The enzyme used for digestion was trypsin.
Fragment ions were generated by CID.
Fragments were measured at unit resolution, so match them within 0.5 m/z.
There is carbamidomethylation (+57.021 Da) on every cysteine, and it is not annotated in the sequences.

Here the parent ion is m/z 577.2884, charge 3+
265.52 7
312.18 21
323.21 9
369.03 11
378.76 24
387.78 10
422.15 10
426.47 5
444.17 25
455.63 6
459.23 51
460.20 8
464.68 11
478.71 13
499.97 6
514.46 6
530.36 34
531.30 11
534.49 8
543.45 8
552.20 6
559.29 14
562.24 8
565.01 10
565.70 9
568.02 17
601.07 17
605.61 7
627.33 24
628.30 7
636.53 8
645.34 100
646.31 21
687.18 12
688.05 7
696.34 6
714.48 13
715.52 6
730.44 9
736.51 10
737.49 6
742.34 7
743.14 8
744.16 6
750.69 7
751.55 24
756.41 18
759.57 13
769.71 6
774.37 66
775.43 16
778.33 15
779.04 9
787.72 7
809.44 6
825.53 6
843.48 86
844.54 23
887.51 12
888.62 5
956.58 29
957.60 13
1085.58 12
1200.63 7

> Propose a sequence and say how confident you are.
IVREESELEDAFHR
Estimated probability: 0.99

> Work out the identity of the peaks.
312.18 -> y2 | 323.21 -> y5^2+ | 387.78 -> y6^2+ | 422.15 -> b7^2+ | 444.17 -> y7^2+ | 459.23 -> y3 | 460.20 -> y3 isotope | 478.71 -> b8^2+ | 530.36 -> y4 | 531.30 -> y4 isotope | 534.49 -> b9-H2O^2+ | 552.20 -> y9^2+ | 601.07 -> b10^2+ | 627.33 -> b5 or y5-H2O | 636.53 -> b11^2+ | 645.34 -> y5 | 646.31 -> y5 isotope | 696.34 -> b6-H2O | 714.48 -> b6 | 715.52 -> b6 isotope | 756.41 -> y6-H2O | 759.57 -> y12^2+ | 774.37 -> y6 | 775.43 -> y6 isotope | 778.33 -> b13^2+ | 825.53 -> b7-H2O | 843.48 -> b7 | 844.54 -> b7 isotope | 887.51 -> y7 | 888.62 -> y7 isotope | 956.58 -> b8 | 957.60 -> b8 isotope | 1085.58 -> b9 | 1200.63 -> b10